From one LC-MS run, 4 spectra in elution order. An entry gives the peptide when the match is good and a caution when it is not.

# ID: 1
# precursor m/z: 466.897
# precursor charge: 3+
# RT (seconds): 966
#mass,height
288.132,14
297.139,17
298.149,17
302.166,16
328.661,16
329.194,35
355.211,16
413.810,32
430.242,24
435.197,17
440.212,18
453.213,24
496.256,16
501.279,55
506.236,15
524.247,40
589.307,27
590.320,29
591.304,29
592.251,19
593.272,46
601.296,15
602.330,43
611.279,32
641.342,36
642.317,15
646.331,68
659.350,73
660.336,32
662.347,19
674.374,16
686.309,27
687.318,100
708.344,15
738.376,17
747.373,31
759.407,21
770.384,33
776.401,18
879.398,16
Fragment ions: none made
Possible peptides: unassigned

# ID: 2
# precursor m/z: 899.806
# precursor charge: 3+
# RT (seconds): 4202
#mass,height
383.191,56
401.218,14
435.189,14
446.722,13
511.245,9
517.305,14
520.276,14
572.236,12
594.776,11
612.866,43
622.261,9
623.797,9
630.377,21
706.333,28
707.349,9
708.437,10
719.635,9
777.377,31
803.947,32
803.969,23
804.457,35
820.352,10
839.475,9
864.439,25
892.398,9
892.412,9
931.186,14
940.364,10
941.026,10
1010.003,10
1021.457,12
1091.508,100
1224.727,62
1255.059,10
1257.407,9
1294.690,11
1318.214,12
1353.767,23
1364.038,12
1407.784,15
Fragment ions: PGVE internal = 383.19 | b3-H2O = 401.22 | FTGE internal = 435.19 | y4 = 517.31 | b4 = 520.28 | y11^2 = 612.87 | y5 = 630.38 | b6 = 706.33 | b7 = 777.38 | y15^2 = 803.95 | y16^2 = 839.48 | b8 = 892.40 | b10 = 1091.51 | y11 = 1224.73 | y12 = 1353.77
Possible peptides:
  [Carbamidomethyl]-ITFTGEADQAPGVEPGDIVLLLQEK	possible

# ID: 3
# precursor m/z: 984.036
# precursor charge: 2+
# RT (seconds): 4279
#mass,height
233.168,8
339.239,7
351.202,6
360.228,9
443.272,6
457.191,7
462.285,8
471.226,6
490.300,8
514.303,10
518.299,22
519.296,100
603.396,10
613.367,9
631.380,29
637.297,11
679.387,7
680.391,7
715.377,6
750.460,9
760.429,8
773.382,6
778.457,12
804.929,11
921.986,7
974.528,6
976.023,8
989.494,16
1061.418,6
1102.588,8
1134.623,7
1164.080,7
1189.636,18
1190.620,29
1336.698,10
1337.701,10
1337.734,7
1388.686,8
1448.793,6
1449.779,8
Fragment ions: none made
Possible peptides: unidentified

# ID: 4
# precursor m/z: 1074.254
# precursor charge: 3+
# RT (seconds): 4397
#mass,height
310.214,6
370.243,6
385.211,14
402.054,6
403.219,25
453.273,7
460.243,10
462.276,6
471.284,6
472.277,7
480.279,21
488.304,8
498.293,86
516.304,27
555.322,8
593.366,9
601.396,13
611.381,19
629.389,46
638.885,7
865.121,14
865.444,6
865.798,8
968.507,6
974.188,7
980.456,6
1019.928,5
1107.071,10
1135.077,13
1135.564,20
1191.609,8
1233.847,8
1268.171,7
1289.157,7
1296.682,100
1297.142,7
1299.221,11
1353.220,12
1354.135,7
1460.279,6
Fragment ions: b4-H2O = 385.21 | b4 = 403.22 | b5-H2O = 498.29 | b5 = 516.30 | a6 = 601.40 | b6-H2O = 611.38 | b6 = 629.39 | y15-H2O^2 = 865.44 | y8 = 968.51 | y20^2 = 1135.08 | y21^2 = 1191.61 | y23^2 = 1296.68 | y24^2 = 1353.22 | y26^2 = 1460.28
Possible peptides:
  STLTLIPLLGVHEVVFAFVTDEH[Carbamidomethyl]AQGTLR	unlikely
  STLTLIPLLGVHEVVFAFVTDE[Carbamidomethyl]HAQGTLR	unlikely
These differ only in where the modification sits.

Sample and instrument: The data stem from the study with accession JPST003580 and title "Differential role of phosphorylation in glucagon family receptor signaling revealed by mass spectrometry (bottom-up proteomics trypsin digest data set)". Origin (species): Homo sapiens. Sample conditions: strain: FreeStyle 293-F; material: cells; treatment: vehicle (DMSO); time: 10 min. Enzyme used for proteolysis: trypsin.